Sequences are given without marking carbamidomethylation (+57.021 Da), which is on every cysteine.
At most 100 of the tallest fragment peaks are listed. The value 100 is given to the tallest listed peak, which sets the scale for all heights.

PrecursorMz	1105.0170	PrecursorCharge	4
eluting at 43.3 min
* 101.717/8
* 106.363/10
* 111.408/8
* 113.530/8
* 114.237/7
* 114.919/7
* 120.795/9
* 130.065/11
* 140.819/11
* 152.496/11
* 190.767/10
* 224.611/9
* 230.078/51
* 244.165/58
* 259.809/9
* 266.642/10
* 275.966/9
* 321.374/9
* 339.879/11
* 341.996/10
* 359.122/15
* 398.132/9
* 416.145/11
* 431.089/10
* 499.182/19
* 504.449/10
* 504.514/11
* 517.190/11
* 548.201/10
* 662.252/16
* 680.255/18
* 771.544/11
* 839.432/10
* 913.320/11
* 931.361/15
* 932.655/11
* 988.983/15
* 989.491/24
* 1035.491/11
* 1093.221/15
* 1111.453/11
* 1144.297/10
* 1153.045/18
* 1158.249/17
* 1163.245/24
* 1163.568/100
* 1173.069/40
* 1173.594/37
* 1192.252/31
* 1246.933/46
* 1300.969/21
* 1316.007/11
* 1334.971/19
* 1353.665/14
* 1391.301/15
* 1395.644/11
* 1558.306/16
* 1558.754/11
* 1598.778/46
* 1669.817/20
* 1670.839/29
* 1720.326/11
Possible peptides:
#1 N[+0.9840]NEGTYYSPNYNPQSRSVPPSASHVAPTETFTYEWTVPK: weak
#2 NN[+0.9840]EGTYYSPNYNPQSRSVPPSASHVAPTETFTYEWTVPK: weak
Too few site-determining ions to place the modification firmly.
Precursor neutral mass: 4416.039 Da
Fragment ions (first sequence): [(230.078, "b2"), (244.165, "y2"), (359.122, "b3"), (398.132, "b4-H2O"), (416.145, "b4"), (499.182, "b5-H2O"), (517.190, "b5"), (662.252, "b6-H2O"), (680.255, "b6"), (913.320, "b8-NH3"), (1163.245, "y31+++"), (1173.069, "y21++"), (1192.252, "y32+++"), (1300.969, "y34+++"), (1353.665, "y36+++"), (1598.778, "y13"), (1669.817, "y14")]

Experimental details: Sample: Homo sapiens. Peptides were generated by digestion with trypsin. The method of fragmentation was HCD.